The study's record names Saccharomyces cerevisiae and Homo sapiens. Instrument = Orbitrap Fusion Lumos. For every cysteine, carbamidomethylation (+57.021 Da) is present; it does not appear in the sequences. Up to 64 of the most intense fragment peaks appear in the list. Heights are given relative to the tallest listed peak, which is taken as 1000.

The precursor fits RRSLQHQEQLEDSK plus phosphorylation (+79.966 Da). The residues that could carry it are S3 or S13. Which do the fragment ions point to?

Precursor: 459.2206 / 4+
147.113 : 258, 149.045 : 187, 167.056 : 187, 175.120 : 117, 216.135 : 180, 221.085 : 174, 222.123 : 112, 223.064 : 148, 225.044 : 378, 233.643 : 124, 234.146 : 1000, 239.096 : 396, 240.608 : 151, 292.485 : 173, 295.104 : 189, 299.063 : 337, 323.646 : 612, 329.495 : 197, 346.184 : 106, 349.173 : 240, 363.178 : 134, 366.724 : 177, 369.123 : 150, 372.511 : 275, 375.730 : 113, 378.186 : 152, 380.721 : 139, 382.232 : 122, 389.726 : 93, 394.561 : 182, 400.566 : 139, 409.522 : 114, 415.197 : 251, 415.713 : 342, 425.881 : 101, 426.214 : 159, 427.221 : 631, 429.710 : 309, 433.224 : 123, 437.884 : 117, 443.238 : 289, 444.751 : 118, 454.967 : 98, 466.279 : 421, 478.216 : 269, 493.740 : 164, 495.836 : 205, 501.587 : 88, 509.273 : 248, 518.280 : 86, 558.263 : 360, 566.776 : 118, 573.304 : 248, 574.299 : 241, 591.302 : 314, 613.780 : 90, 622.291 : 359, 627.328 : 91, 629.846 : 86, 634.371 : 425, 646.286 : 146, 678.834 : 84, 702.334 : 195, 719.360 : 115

S3 carries the modification: RRS[Phospho]LQHQEQLEDSK. Placement on S3 fits y2 at 234.146, b8^2 at 558.263 and b9^2 at 622.291; placement on S13 does not.

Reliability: secure
Peak labels: y1 = 147.113, y2-H2O = 216.135, y2 = 234.146, b3^2 = 240.608, b7^3 = 329.495, y3 = 349.173, b8^3 = 372.511, b6-H3PO4^2 = 380.721, b3-H3PO4 = 382.232, b9^3 = 415.197, b6^2 = 429.710, b7-H3PO4^2 = 444.751, precursor-NH3^4 = 454.967, y4 = 478.216, b7^2 = 493.740, b8-H3PO4^2 = 509.273, b8^2 = 558.263, y5 = 591.302, b9-NH3^2 = 613.780, b9^2 = 622.291, b10-H3PO4^2 = 629.846, b10^2 = 678.834, y6-NH3 = 702.334, y6 = 719.360